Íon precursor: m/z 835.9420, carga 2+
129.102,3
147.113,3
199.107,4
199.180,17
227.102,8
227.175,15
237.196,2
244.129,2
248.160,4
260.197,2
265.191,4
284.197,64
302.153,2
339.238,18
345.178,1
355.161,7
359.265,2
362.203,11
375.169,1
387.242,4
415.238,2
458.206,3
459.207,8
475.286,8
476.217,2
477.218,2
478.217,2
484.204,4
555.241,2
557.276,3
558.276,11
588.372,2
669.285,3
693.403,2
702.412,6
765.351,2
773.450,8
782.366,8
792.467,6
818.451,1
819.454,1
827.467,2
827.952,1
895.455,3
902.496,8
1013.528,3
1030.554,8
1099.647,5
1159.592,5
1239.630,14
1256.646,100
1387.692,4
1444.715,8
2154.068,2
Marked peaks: 147.113 is y1, 248.160 is y2, 362.203 is y3, 475.286 is y4, 588.372 is y5, 702.412 is y6, 773.450 is y7, 902.496 is y8, 1030.554 is y9, 1159.592 is y10, 1256.646 is y11, 1387.692 is y12, 1444.715 is y13, 227.175 is b2, 284.197 is b3, 415.238 is b4, 129.102 is y1-H2O, 345.178 is y3-NH3, 1013.528 is y9-NH3, 1239.630 is y11-NH3, 199.180 is a2, 387.242 is a4, 199.107 is int. PE-CO, 227.102 is int. PE, 302.153 is int. LGM, 355.161 is int. PEQ, 484.204 is int. PEQE, 555.241 is int. PEQEA, 669.285 is int. PEQEAN
Leading candidate: LLGMPEQEANIINTK, 99%
Modified residues: none | Chemical formula: C72H123N19O24S | Error: -0.9 ppm | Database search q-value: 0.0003 | Protein match: RING-type E3 ubiquitin transferase (NEMVEDRAFT_v1g244505, A7SDG7) | Taxon: Nematostella vectensis | Neutral mass: 1669.869 Da

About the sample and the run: Sample origin: Nematostella vectensis. The proteins were cleaved with trypsin. Mass spectrometer used: Q Exactive. Charge deconvolution was applied to those fragments whose charge was readable.